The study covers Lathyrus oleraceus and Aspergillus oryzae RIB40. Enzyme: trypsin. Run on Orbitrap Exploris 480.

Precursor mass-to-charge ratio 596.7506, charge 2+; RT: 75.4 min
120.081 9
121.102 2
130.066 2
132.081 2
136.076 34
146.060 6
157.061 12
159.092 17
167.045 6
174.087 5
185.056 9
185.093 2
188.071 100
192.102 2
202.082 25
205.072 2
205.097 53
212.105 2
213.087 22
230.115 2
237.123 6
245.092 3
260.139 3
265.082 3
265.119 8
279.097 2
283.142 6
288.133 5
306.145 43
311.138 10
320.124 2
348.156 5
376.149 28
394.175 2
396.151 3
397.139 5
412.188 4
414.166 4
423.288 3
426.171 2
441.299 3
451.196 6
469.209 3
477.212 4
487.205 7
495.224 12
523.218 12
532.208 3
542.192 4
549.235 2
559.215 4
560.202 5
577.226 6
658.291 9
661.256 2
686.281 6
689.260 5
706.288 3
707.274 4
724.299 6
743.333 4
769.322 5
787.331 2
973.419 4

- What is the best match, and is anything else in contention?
  1. SNPDYFYTW (confident)

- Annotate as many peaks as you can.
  {"Imm-F": 120.08, "Imm-Y": 136.08, "Imm-W": 159.09, "a_2": 174.09, "b_2-NH3": 185.06, "int(PD-CO)": 185.09, "b_2": 202.08, "y_1": 205.10, "int(NP)": 212.11, "int(PD)": 213.09, "int(YT-CO)": 237.12, "int(YT)": 265.12, "int(DY)": 279.10, "int(YF-CO)": 283.14, "y_2-H2O": 288.13, "y_2": 306.15, "int(YF)": 311.14, "int(PDY)": 376.15, "int(FYT-H2O)": 394.18, "b_4-H2O": 396.15, "b_4-NH3": 397.14, "int(FYT)": 412.19, "b_4": 414.17, "y_3-H2O": 451.20, "y_3": 469.21, "int(PDYF)": 523.22, "a_5": 549.24, "b_5-H2O": 559.22, "b_5-NH3": 560.20, "b_5": 577.23, "int(PDYFY)": 686.28, "b_6-H2O": 706.29, "b_6-NH3": 707.27, "b_6": 724.30, "int(PDYFYT)": 787.33, "y_7-H2O": 973.42}

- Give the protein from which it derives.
  glucan 1,4-alpha-glucosidase (AO090003000321, Q2ULP9, Aspergillus oryzae), residues 71 to 79.

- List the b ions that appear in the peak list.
  b2, b4, b5 and b6.

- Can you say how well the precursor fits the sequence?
  Error in ppm: -0.5 (calculated m/z 596.7509).